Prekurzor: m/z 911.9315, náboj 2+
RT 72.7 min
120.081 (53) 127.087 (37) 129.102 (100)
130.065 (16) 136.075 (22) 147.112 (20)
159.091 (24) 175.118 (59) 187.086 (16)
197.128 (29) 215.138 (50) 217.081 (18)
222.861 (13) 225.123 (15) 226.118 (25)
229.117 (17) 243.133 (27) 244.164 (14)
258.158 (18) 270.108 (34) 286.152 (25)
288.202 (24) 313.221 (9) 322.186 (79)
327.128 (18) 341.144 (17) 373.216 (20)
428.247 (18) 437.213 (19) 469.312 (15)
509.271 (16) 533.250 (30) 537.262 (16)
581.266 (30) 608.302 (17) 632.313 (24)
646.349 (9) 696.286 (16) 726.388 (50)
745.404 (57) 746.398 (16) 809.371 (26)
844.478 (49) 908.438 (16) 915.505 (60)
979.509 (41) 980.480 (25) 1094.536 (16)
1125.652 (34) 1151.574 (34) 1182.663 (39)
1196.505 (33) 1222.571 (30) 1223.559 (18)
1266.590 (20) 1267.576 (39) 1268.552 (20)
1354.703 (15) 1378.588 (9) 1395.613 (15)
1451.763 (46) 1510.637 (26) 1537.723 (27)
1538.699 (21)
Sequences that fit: {"KALDQASEEIWN[+0.9840]DFR": "90%"}
Modified residues: deamidation on N12
Molecular formula: C80H119N21O28
Intensity explained: 17%
Bonds covered: 5 of 14
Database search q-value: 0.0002
Protein: Methionine aminopeptidase 2 (Metap2, O08663)
Protein positions: 156-170
Annotated peaks: {"F immonium": 120.081, "W immonium": 159.091, "y1": 175.118, "b3": 313.221, "y2": 322.186, "b4": 428.247, "y3": 437.213, "y11-NH3": 1378.588, "y11": 1395.613, "y12": 1510.637}

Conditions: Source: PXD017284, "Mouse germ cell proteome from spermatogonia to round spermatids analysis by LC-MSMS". Sample source (organism): Mus musculus. The sample: material: male germ cells; time: round spermatids; fraction: fraction 1. The digesting enzyme was trypsin. The mass spectrometer used was Q Exactive HF, with HCD as the fragmentation method.